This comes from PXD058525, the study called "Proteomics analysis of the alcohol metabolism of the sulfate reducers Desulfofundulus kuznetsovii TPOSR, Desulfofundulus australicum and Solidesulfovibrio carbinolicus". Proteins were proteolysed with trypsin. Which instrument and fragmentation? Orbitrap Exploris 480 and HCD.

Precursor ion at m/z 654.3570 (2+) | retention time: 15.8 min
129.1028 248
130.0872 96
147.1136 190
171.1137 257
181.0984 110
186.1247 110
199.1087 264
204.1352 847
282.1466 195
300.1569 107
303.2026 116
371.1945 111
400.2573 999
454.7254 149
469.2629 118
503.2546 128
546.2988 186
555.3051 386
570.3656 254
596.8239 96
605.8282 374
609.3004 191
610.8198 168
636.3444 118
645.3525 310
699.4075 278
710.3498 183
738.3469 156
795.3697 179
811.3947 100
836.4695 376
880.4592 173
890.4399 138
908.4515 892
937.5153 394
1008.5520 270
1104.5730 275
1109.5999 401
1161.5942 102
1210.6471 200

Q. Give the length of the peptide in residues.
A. 13 residues in total.

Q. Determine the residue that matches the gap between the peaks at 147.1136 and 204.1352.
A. The residue mass of glycine (G) is 57.0215, which matches the gap of 57.0216.

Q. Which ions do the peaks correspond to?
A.
y1 +K	147.1136
y2 +G	204.1352
y3 +V	303.2026
y4 +P	400.2573
y6 +GL	570.3656
y7 +E	699.4075
y8 +H	836.4695
y9 +T	937.5153
y9^2+	469.2629
y10 +A	1008.5520
y11 +T	1109.5999
y11^2+	555.3051
y12 +T	1210.6471
y12^2+	605.8282
b2 +PT	199.1087
b3 +T	300.1569
b4 +A	371.1945
b6 +TH	609.3004
b7 +E	738.3469
b8 +G	795.3697
b9 +L	908.4515
b9^2+	454.7254
b10^2+ +P	503.2546
b11 +V	1104.5730
b12 +G	1161.5942
y1-H2O	129.1028
y1-NH3	130.0872
y2-H2O	186.1247
y11-H2O^2+	546.2988
y12-H2O^2+	596.8239
b2-H2O	181.0984
b3-H2O	282.1466
b9-H2O	890.4399
a2	171.1137
a7	710.3498
a9	880.4592
prec-H2O^2+	645.3525

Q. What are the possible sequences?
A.
#1 PTTATHEGLPVGK (confidence 0.99)

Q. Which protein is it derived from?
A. Succinate dehydrogenase/fumarate reductase cytochrome b subunit (C3Y92_04770, A0A4V0YQK2, Solidesulfovibrio carbinolicus), residues 4 to 16.

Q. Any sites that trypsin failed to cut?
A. None.